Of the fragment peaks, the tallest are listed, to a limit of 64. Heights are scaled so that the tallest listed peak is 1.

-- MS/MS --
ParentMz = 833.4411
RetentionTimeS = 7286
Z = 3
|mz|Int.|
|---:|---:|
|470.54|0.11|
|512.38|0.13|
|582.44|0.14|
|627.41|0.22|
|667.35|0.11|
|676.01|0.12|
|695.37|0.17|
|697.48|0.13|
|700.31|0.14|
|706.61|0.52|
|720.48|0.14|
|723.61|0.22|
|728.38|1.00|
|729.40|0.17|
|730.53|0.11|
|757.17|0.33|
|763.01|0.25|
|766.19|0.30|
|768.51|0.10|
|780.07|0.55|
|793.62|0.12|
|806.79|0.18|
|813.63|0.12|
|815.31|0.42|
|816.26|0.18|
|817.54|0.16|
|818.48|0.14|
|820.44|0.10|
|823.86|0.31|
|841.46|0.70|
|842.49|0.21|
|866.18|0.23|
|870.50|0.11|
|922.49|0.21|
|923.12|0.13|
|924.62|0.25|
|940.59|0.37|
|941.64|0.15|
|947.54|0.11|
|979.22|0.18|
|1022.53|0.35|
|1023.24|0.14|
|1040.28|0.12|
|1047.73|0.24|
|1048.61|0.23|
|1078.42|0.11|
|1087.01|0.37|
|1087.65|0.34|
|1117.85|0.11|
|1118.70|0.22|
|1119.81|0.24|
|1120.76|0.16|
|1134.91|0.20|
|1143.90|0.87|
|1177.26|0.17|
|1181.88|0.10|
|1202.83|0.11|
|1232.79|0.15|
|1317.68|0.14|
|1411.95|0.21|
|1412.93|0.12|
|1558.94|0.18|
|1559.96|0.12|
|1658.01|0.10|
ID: VLLESLLRQEDDFVITDDHIK, secure, 99%
Modified residues: none
Formula: C111H180N28O37
Monoisotopic mass: 2497.3064 Da
Backbone bonds with an ion: 13 of 20
From protein: Aconitate hydratase A (acnA, P63433)
Protein positions: 45-65
Observed mass: 2497.301 Da
Residues the ladder does not order: V1-L2, Q9-E10, D18-K21
Peak identities: 728.38: y6; 1143.90: y19 2+; 841.46: y7; 780.07: b13 2+; 706.61: b12 2+; 940.59: y8; 1087.01: y18 2+; 1022.53: y17 2+; 1087.65: y9; 924.62: b8; 763.01: y19 3+; 866.18: y14 2+; 627.41: y5; 922.49: y15 2+ or y8-H2O; 842.49: y7 isotope; 1411.95: b12; 1558.94: b13; 979.22: y16 2+; 729.40: y6 isotope; 941.64: y8 isotope; 1317.68: y11; 582.44: b10-H2O 2+; 512.38: y4; 697.48: b12-H2O 2+; 1559.96: b13 isotope; 1412.93: b12 isotope; 1658.01: b14; 1181.88: b10; 768.51: b7

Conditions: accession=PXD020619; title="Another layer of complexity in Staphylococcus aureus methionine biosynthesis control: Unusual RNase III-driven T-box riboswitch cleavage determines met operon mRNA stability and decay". In terms of species, the sample is from Staphylococcus aureus subsp. aureus str. Newman. Peptides were produced with trypsin as the protease. Frag. method: CID. Fragment m/z values are accurate only to about 0.5.